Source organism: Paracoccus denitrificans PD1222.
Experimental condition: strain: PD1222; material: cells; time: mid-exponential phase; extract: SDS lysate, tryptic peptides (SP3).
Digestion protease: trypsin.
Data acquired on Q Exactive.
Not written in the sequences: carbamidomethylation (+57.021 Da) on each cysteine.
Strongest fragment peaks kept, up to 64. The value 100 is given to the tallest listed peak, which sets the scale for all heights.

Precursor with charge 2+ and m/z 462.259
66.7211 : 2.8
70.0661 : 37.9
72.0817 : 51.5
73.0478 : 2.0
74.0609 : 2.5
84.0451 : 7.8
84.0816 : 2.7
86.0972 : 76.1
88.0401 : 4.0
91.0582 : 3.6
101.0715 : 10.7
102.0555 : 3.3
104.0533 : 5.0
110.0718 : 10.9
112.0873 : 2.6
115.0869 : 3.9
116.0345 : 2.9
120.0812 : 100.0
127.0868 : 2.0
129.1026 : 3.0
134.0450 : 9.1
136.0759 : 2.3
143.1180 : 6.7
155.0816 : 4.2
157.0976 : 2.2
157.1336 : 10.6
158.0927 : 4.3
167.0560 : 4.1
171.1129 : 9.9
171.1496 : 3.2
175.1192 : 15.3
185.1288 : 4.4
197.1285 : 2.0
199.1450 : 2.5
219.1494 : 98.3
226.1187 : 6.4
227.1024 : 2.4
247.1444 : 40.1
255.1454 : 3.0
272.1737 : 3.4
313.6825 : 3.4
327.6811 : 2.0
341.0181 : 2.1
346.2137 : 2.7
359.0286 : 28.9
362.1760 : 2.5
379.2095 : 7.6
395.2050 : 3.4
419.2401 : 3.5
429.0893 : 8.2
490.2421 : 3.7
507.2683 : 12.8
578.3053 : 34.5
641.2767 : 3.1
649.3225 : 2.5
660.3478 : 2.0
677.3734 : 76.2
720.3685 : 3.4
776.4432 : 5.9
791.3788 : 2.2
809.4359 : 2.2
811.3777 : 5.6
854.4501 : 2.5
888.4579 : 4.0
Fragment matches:
y1 +R: 175.1192
y3 +GF: 379.2095
y4 +Q: 507.2683
y5 +A: 578.3053
y6 +V: 677.3734
y7 +V: 776.4432
b2 +FV: 247.1444
b3 +V: 346.2137
y1-NH3: 158.0927
y4-NH3: 490.2421
y6-NH3: 660.3478
a2: 219.1494
internal VA-CO: 143.1180
internal VA: 171.1129
internal VV-CO: 171.1496
internal VV: 199.1450
immonium V: 72.0817
immonium Q-NH3: 84.0451
immonium Q: 101.0715
immonium R-NH3: 112.0873
immonium F: 120.0812
Top hit: FVVAQGFR
How sure: secure
Molecular formula: C44H66N12O10
Matched intensity: 63%
Bond coverage: 6 of 7
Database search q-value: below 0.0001
Organism: Paracoccus denitrificans
Order taken from the database: G6-F7